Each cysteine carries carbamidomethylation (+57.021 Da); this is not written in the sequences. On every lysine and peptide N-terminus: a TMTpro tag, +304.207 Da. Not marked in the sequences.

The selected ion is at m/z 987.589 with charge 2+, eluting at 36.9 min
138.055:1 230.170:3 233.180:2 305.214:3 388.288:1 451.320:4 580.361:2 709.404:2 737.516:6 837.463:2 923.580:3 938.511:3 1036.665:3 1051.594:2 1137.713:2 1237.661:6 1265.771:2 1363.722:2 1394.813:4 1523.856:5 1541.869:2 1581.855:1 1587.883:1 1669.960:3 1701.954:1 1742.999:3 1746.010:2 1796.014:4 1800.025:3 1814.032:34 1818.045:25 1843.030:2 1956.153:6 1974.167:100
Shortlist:
#1 KGELTQEEK	near certain
Modifications: only the fixed ones
Chemical formula: C68[13C]21H151N15[15N]6O27
Intensity explained: 60%
Bonds covered: 7 of 8
Precursor neutral mass: 1973.163 Da
Order taken from the database: G2-E3
Assignments: y1 451.32; y2 580.36; y3 709.40; y4 837.46; y5 938.51; y6 1051.59; y8 1237.66; b1 737.52; b3 923.58; b4 1036.67; b5 1137.71; b6 1265.77; b7 1394.81; b8 1523.86; precursor 1974.17; whole tag 305.21

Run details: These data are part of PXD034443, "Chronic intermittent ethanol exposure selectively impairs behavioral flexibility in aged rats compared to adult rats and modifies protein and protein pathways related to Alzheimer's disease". Sample organism: Rattus norvegicus. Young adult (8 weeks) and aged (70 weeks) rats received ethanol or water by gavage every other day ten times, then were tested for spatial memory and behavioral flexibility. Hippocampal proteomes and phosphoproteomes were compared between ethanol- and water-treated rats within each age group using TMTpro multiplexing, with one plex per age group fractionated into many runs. Proteins were subjected to digestion with trypsin. The instrument used was Q Exactive HF.